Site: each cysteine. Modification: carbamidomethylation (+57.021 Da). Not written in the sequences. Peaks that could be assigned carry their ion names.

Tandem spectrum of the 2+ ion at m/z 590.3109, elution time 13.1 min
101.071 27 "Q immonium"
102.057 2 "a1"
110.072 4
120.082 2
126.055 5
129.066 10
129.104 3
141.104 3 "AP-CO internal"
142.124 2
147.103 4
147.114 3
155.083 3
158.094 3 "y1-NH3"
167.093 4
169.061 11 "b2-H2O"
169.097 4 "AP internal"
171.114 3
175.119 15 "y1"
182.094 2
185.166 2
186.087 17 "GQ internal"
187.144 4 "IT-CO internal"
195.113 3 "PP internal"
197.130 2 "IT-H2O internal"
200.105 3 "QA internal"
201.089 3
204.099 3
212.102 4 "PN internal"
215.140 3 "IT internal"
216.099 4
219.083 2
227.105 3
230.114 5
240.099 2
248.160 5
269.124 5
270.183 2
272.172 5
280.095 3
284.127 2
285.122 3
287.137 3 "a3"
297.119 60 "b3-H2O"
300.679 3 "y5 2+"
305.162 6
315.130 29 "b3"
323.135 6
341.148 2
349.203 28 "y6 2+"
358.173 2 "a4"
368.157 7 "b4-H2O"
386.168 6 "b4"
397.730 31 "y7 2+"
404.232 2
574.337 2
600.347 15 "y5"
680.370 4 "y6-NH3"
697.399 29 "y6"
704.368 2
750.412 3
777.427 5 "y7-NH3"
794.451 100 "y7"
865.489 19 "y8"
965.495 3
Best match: EGQAPPPNITR, 99%
Mods: none
Molecular formula: C50H82N16O17
Mass error: +2.4 ppm
Explained intensity: 79%
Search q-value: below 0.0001
From protein: Uncharacterized protein (CHLRE_16g680342v5, A0A2K3CVY4)
Species: Chlamydomonas reinhardtii
Residues whose order the peaks leave open: E1-Q3, P7-T10

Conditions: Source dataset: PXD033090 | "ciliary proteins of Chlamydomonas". In terms of species, the sample is from Chlamydomonas reinhardtii. Conditions of this sample: strain: 21gr (CC-1690, mt+); genotype: wild type; material: cilia. enzyme=trypsin. Peptides were fragmented with HCD and the spectra were recorded on Q Exactive HF.